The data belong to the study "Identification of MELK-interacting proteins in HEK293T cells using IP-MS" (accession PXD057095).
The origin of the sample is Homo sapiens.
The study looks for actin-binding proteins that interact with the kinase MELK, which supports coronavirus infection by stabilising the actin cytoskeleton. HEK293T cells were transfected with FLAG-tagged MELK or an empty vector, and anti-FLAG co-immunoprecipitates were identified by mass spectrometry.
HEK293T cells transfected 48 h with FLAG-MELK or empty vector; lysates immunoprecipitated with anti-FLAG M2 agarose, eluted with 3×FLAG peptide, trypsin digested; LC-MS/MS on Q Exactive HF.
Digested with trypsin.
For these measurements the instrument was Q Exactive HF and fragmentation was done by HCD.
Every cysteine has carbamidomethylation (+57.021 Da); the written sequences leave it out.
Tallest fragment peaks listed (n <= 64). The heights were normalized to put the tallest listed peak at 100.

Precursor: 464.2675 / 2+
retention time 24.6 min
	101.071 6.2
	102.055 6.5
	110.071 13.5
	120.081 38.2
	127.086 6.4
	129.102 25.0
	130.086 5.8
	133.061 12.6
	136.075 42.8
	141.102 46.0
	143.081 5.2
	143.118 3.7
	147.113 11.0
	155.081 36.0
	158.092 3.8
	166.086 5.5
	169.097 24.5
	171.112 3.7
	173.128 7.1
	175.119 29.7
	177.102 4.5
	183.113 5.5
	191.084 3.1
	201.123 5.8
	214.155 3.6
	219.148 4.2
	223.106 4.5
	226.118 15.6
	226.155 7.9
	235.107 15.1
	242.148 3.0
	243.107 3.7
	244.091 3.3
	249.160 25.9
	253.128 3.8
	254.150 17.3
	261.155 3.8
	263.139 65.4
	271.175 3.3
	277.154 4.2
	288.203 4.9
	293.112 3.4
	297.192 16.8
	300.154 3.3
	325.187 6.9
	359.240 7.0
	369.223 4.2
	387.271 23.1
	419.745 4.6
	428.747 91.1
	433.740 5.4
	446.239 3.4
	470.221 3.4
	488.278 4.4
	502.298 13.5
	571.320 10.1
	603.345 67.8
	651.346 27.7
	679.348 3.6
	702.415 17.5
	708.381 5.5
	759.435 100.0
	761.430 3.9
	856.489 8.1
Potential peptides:
1) APGVTDVLR | 0.99
Cleavages seen: 8 of 8
Measured neutral mass: 926.520 Da
Stretches of unproven order: none
Annotation:
	101.071 6.2 unknown
	102.055 6.5 unknown
	110.071 13.5 unknown
	120.081 38.2 unknown
	127.086 6.4 internal PG-CO
	129.102 25.0 unknown
	130.086 5.8 unknown
	133.061 12.6 unknown
	136.075 42.8 unknown
	141.102 46.0 a(2)
	143.081 5.2 unknown
	143.118 3.7 unknown
	147.113 11.0 unknown
	155.081 36.0 internal PG
	158.092 3.8 y(1)-NH3
	166.086 5.5 unknown
	169.097 24.5 b(2)
	171.112 3.7 unknown
	173.128 7.1 internal VT-CO
	175.119 29.7 y(1)
	177.102 4.5 unknown
	183.113 5.5 internal VT-H2O
	191.084 3.1 unknown
	201.123 5.8 internal VT
	214.155 3.6 unknown
	219.148 4.2 unknown
	223.106 4.5 unknown
	226.118 15.6 b(3)
	226.155 7.9 unknown
	235.107 15.1 unknown
	242.148 3.0 unknown
	243.107 3.7 unknown
	244.091 3.3 unknown
	249.160 25.9 unknown
	253.128 3.8 unknown
	254.150 17.3 internal PGV
	261.155 3.8 unknown
	263.139 65.4 unknown
	271.175 3.3 y(2)-NH3
	277.154 4.2 unknown
	288.203 4.9 y(2)
	293.112 3.4 unknown
	297.192 16.8 a(4)
	300.154 3.3 unknown
	325.187 6.9 b(4)
	359.240 7.0 unknown
	369.223 4.2 unknown
	387.271 23.1 y(3)
	419.745 4.6 y(8)-H2O^2
	428.747 91.1 y(8)^2
	433.740 5.4 unknown
	446.239 3.4 unknown
	470.221 3.4 internal PGVTD
	488.278 4.4 unknown
	502.298 13.5 y(4)
	571.320 10.1 unknown
	603.345 67.8 y(5)
	651.346 27.7 unknown
	679.348 3.6 unknown
	702.415 17.5 y(6)
	708.381 5.5 unknown
	759.435 100.0 y(7)
	761.430 3.9 unknown
	856.489 8.1 y(8)